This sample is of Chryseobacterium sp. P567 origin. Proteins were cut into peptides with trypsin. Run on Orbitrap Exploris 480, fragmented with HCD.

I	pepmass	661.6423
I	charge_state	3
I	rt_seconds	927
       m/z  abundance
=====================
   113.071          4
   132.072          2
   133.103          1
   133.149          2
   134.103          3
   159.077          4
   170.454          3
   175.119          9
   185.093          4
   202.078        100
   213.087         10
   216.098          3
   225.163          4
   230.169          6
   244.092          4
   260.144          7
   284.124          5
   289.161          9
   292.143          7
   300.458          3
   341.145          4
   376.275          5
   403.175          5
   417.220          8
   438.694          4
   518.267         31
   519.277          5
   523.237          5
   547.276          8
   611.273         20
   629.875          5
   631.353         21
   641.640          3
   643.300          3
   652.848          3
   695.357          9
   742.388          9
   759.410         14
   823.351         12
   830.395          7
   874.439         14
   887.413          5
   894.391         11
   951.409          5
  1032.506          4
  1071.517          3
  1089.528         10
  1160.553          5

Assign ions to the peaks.
175.119	y1
289.161	y2
417.220	y3
518.267	y4
631.353	y5
759.410	y6
874.439	y7
1032.506	y9
1089.528	y10
611.273	b3
823.351	b5
894.391	b6
951.409	b7
742.388	y6-NH3
1071.517	y10-H2O
547.276	b3-CH4SO
830.395	b6-CH4SO
887.413	b7-CH4SO
159.077	internal GT
185.093	internal SP
213.087	internal PD
216.098	internal GGT
244.092	internal DQ
284.124	internal PDA
341.145	internal PDAG
230.169	tag ion

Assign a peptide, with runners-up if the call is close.
(tmt)-M(ox)M(ox)SPDAGGTDQITQNR (confidence 99%)

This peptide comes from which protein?
Vgr family protein (EU348_04380, A0A411DJ85, Chryseobacterium indologenes), residues 432 to 447 (shared; other genes: 2).

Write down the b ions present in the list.
b3, b5, b6 and b7.

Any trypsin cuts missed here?
No site was missed.

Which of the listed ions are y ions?
y1, y2, y3, y4, y5, y6, y7, y9 and y10.